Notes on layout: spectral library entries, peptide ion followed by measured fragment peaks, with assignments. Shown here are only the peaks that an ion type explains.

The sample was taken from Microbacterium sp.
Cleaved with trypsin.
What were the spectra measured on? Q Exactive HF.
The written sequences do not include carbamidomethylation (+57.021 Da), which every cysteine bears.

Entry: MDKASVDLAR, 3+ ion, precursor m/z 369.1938
	84.081 [2934] [imm(K-NH3)]
	86.097 [2384] [imm(L/I)]
	88.039 [337] [imm(D)]
	104.053 [9999] [imm(M)]
	112.087 [355] [imm(R-NH3)]
	158.092 [1346] [y1-NH3]
	175.119 [4104] [y1]
	219.080 [308] [a2]
	229.126 [1245] [y2-NH3]
	244.129 [1388] [internal-DK]
	246.156 [5639] [y2]
	247.075 [415] [b2]
	278.657 [366] [y5-NH3(2+)]
	287.171 [300] [y5(2+)]
	315.166 [1016] [internal-DKA]
	342.215 [367] [y3-NH3]
	359.240 [6728] [y3]
	375.171 [335] [b3]
	428.199 [435] [b4-H2O]
	456.254 [415] [y4-H2O]
	457.245 [424] [y4-NH3]
	474.268 [7792] [y4]
	533.241 [953] [b5]
	573.333 [1245] [y5]
	660.368 [3481] [y6]
	731.405 [5292] [y7]
Estimated probability: 0.99